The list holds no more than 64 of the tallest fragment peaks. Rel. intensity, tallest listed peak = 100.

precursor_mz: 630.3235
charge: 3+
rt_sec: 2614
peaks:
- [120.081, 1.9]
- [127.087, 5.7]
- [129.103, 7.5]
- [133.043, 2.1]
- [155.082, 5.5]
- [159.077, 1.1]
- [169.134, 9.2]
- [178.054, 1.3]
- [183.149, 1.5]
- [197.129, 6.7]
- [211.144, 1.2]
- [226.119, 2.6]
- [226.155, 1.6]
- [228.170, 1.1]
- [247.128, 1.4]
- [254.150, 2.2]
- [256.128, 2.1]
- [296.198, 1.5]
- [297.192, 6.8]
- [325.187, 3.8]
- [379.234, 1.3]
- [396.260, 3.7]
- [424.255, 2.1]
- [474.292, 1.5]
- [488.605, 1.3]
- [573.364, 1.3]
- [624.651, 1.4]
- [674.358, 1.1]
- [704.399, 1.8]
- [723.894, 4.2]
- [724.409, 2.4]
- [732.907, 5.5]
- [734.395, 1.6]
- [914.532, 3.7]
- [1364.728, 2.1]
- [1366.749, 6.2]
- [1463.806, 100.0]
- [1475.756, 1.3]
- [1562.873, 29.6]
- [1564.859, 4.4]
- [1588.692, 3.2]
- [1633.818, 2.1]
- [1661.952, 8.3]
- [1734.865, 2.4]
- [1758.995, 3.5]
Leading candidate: GPTGTGESKC[+57.0215]PLMVKVLD (high)
Mods: carbamidomethylation on C10 | Molecular formula: C80H137N21O27S2 | Intensity explained: 12% | Bond coverage: 8 of 17 | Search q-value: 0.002 | Order taken from the database: G1-P2, G4-T5, G6-C10, P11-L12, K15-V16, L17-D18
Fragment assignments: 127.087 = a2 | 155.082 = b2 | 914.532 = y8 | 1734.865 = y16 | 133.043 = imm. C(cam) | 256.128 = b3 | 1633.818 = y15 | 704.399 = y6 | 474.292 = y4 | 624.651 = p-17(3+) | 247.128 = y2 | 573.364 = y5 | 1475.756 = y13

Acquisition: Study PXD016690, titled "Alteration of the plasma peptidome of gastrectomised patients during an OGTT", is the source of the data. Organism: Homo sapiens. Sample details: material: blood plasma; extract: acetonitrile precipitation and HLB solid-phase extraction (peptides). No protease step here; the peptides were measured undigested. The peptides were measured on Q Exactive.